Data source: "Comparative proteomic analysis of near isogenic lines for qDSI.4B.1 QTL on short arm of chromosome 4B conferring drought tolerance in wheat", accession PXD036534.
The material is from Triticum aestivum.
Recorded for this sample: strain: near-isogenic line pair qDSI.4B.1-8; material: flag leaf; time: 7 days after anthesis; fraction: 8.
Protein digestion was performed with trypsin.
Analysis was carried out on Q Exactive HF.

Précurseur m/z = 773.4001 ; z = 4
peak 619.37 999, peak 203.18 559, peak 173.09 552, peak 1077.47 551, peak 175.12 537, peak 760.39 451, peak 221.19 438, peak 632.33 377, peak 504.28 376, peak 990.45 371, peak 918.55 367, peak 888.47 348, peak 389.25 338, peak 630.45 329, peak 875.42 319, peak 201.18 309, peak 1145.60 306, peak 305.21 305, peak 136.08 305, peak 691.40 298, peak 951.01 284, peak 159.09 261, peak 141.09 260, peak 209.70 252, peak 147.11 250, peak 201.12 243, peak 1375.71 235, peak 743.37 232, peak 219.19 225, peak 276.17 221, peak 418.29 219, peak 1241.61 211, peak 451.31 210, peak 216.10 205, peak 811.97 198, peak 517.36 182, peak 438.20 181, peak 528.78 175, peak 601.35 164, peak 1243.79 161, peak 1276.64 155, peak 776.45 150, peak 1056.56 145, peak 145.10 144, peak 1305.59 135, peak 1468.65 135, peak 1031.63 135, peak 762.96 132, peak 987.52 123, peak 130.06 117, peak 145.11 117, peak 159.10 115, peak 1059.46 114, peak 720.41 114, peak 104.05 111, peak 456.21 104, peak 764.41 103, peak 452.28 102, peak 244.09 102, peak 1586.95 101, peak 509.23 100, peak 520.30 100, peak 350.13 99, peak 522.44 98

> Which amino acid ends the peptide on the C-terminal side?
That is arginine (R).

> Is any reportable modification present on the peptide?
Yes. Present: an iTRAQ 8-plex tag on K4 and an iTRAQ 8-plex tag on K6.

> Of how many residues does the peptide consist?
It has 21 residues.

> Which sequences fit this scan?
1. NTDK[iTRAQ8plex]WK[iTRAQ8plex]GLAYDISDDQQDITR (99%)

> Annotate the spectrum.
[(136.08, "imm. Y"), (159.09, "imm. W"), (175.12, "y1"), (216.10, "b2"), (276.17, "y2"), (350.13, "int. AYD"), (389.25, "y3"), (504.28, "y4"), (632.33, "y5"), (691.40, "b6++"), (743.37, "y6-NH3"), (760.39, "y6"), (776.45, "b8++"), (811.97, "b9++"), (875.42, "y7"), (951.01, "b11++"), (990.45, "y8"), (1059.46, "y9-H2O"), (1077.47, "y9"), (1305.59, "y11"), (1468.65, "y12")]

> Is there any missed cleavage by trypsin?
2 missed, following K4 and K6.

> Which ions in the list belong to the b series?
b2, b6, b8, b9 and b11.

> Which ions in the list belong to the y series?
y1, y2, y3, y4, y5, y6, y7, y8, y9, y11 and y12.